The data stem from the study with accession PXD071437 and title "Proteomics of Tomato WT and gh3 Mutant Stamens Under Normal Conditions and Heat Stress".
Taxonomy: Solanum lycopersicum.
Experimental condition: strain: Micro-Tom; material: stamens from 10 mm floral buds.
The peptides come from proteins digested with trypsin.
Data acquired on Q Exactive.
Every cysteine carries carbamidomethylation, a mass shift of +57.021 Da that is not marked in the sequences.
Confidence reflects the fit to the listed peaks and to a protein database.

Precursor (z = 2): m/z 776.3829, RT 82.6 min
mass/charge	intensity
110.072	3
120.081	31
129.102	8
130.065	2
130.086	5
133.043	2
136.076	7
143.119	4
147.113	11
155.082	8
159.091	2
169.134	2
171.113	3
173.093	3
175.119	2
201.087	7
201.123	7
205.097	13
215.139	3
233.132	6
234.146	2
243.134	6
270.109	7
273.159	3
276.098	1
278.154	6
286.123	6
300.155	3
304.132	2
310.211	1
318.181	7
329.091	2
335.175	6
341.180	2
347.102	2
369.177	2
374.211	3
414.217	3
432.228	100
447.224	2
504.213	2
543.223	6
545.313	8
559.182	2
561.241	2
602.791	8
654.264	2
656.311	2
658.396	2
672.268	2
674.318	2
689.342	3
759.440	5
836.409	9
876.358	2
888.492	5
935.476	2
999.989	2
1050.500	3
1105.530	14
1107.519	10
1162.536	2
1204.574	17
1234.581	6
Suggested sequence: FGLEGCETLIPGMK - 99%
Modifications: only the fixed ones | Chemical formula: C68H110N16O21S2 | Theoretical neutral mass: 1550.7473 Da | Cleavages seen: 11 of 13 | Residues whose order the peaks leave open: F1-G2, G5-C6
Annotation:
y1 147.113
y2 278.154
y3 335.175
y4 432.228
y5 545.313
y6 658.396
y7 759.440
y8 888.492
y10 1105.530
y11 1234.581
b2 205.097
b3 318.181
b4 447.224
y1-H2O 129.102
y1-NH3 130.086
y4-H2O 414.217
b8-H2O 876.358
int GL-CO 143.119
int PG 155.082
int GL 171.113
int TL 215.139
int LE 243.134
int PGM 286.123
int GLE 300.155
int EGC-H2O 329.091
int EGC 347.102
int CETL 504.213
imm F 120.081
imm C(cam) 133.043